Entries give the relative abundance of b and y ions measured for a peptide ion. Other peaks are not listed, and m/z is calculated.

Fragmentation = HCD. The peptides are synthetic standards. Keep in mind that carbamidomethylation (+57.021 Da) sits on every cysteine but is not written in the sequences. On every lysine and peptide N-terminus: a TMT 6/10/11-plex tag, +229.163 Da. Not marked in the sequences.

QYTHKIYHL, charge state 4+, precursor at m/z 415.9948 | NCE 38
132.10 22 y1
269.16 35 y2
358.23 100 b1
372.89 72 b5+++
380.20 35 b4++
410.59 13 b6+++
432.22 6 y3
451.79 7 y5++
464.94 4 b7+++
520.32 8 y6++
521.29 45 b2
558.83 40 b5++
615.37 17 b6++
622.34 55 b3
696.91 4 b7++
759.40 4 b4

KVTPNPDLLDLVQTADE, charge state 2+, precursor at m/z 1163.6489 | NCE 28
263.09 6 y2
334.12 1 y3
435.17 6 y4
563.23 20 y5
587.43 6 b1
662.30 6 y6
662.41 14 b8++
686.50 9 b2
718.95 21 b9++
775.38 4 y7
776.46 97 b10++
787.54 16 b3
833.00 100 b11++
882.54 90 b12++
890.41 3 y8
946.57 66 b13++
997.09 33 b14++
998.64 18 b5
1003.49 2 y9
1032.61 10 b15++
1090.12 36 b16++
1116.58 2 y10
1210.72 10 b7
1323.80 7 b8
1328.66 3 y12
1436.89 8 b9
1539.75 2 y14
1551.91 5 b10
1665.00 5 b11
1764.07 6 b12

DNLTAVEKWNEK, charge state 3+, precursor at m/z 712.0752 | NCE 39
345.20 100 b1
376.28 89 y1
459.24 90 b2
505.32 44 y2
572.32 56 b3
581.85 38 y5++
619.36 72 y3
646.37 31 y6++
665.39 50 b8++
673.37 64 b4
695.91 22 y7++
731.43 24 y8++
744.41 84 b5
758.43 18 b9++
781.95 28 y9++
805.44 77 y4
815.45 31 b10++
838.49 11 y10++
843.48 50 b6
879.97 16 b11++
895.51 22 y11++
972.52 42 b7
1162.70 8 y5
1291.74 6 y6

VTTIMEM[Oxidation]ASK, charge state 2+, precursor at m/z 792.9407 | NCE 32
329.24 100 b1
376.28 46 y1
430.29 43 b2
463.31 45 y2
531.33 62 b3
534.34 41 y3
644.42 71 b4
681.38 16 y4
775.46 50 b5
810.42 17 y5
904.50 54 b6
941.46 26 y6
1051.54 8 b7
1054.55 12 y7
1122.57 7 b8
1155.60 10 y8
1209.61 6 b9
1256.64 25 y9

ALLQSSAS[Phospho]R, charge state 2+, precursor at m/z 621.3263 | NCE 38
175.12 49 y1
301.21 100 b1
414.29 61 b2
527.38 54 b3
655.43 56 b4
742.47 29 b5
829.50 24 b6
900.54 6 b7

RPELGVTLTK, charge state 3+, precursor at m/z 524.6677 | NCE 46
193.64 4 b1++
242.17 2 b2++
306.69 42 b3++
363.23 6 b4++
376.28 55 y1
386.27 25 b1
391.74 43 b5++
441.27 14 b6++
477.32 100 y2
491.80 13 b7++
548.34 3 b8++
590.41 28 y3
598.86 1 b9++
612.37 13 b3
691.46 26 y4
725.45 5 b4
782.47 27 b5
790.52 2 y5
847.55 4 y6
881.54 7 b6
960.63 1 y7
982.59 7 b7
1095.67 1 b8
1186.72 2 y9
1196.72 1 b9

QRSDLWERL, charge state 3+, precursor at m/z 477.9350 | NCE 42
132.10 20 y1
257.67 13 b2++
288.20 14 y2
301.18 4 b3++
358.23 16 b1
358.70 100 b4++
415.24 14 b5++
417.25 17 y3
508.28 13 b6++
537.79 2 y8++
572.80 18 b7++
603.32 51 y4
716.41 21 y5
829.47 4 b5
831.44 5 y6
918.47 4 y7

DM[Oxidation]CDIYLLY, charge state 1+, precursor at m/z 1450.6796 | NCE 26
345.20 7 b1
492.23 3 b2
652.26 4 b3
767.29 39 b4
880.37 43 b5
1043.44 66 b6
1156.52 94 b7
1269.61 100 b8

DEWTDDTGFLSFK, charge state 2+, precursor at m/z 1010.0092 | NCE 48
345.20 100 b1
376.28 34 y1
474.24 72 b2
523.34 13 y2
610.38 11 y3
660.32 15 b3
723.46 3 y4
761.37 6 b4
876.39 12 b5
991.42 13 b6
1092.47 1 b7
1149.49 5 b8

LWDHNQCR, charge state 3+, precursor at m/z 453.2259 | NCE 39
175.12 39 y1
335.15 11 y2
343.25 52 b1
357.66 10 y5++
391.21 17 b4++
448.23 8 b5++
463.21 27 y3
529.33 17 b2
577.25 61 y4
644.36 100 b3
714.31 13 y5

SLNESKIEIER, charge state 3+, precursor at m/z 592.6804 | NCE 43
175.12 100 y1
304.16 8 y2
317.20 33 b1
417.25 31 y3
430.29 16 b2
508.82 3 y6++
544.33 21 b3
546.29 9 y4
552.33 13 y7++
559.33 53 b6++
615.88 15 b7++
616.86 5 y8++
659.37 8 y5
673.37 16 b4
673.88 6 y9++
680.40 38 b8++
730.42 7 y10++
736.94 4 b9++
760.40 8 b5
801.46 17 b10++
1103.66 2 y7
1346.75 1 y9

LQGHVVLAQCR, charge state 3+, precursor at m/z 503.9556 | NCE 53
175.12 26 y1
333.20 12 b4++
335.15 8 y2
343.25 90 b1
382.73 1 b5++
463.21 3 y3
471.31 100 b2
528.33 84 b3
534.25 11 y4
647.33 8 y5
665.39 8 b4
746.40 5 y6